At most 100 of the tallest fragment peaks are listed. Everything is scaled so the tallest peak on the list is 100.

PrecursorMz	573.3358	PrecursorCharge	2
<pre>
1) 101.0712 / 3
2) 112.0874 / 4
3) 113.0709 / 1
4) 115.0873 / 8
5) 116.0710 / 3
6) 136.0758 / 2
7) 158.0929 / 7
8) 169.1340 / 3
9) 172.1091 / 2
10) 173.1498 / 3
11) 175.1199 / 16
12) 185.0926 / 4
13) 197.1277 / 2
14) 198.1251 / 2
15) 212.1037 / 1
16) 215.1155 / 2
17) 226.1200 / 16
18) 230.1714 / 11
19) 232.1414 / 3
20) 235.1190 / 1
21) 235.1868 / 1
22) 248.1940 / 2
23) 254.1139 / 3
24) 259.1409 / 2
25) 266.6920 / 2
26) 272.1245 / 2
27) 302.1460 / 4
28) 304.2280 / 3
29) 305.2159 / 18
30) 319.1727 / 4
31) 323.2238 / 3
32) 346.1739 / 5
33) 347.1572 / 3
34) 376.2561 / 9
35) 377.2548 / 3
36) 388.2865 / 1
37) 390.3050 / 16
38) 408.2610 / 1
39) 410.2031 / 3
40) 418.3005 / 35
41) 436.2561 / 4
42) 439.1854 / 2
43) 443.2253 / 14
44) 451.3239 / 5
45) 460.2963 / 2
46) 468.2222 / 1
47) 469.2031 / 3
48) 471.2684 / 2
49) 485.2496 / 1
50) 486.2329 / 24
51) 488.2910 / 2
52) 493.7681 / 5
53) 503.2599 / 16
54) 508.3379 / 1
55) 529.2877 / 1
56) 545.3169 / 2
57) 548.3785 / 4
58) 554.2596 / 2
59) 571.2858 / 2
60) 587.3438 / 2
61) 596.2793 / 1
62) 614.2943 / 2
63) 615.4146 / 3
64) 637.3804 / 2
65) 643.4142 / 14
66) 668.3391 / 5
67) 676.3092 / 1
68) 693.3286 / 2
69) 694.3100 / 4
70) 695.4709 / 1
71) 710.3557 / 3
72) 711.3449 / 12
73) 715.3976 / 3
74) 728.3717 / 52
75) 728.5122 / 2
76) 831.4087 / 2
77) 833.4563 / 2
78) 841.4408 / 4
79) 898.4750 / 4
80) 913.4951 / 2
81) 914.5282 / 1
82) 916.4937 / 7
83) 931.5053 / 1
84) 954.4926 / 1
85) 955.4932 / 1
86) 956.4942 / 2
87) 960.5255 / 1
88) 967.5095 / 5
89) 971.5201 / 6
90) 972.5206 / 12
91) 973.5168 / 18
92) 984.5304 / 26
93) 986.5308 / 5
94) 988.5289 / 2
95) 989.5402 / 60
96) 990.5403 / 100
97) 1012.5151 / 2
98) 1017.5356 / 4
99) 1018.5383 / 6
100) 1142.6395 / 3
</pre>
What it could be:
- (+304.21)-LPQPSSGR	98%
Theoretical neutral mass: 1144.6525 Da
Precursor error: +4.0 ppm
Bonds covered: 5 of 7
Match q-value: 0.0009
Residues the ladder does not order: P2-Q3, P4-S5
Peak identities: 101.0712 [immonium Q], 112.0874 [immonium R-NH3], 158.0929 [y1-NH3], 175.1199 [y1], 215.1155 [y2-NH3], 232.1414 [y2], 254.1139 [int(PSS-H2O)], 272.1245 [int(PSS)], 302.1460 [y3-NH3], 305.2159 [tag ion], 319.1727 [y3], 390.3050 [a1], 410.2031 [int(PQPS)], 418.3005 [b1], 485.2496 [y5-H2O], 486.2329 [y5-NH3], 503.2599 [y5], 554.2596 [int(PQPSSG)], 614.2943 [y6-NH3], 615.4146 [a3], 643.4142 [b3], 710.3557 [y7-H2O], 711.3449 [y7-NH3], 728.3717 [y7], 914.5282 [b6]

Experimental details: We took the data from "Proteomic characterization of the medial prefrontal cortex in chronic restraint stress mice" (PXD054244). In terms of species, the sample is from Mus musculus. The sample: material: medial prefrontal cortex. Cleaved with trypsin. Mass spectrometer: Orbitrap Fusion Lumos.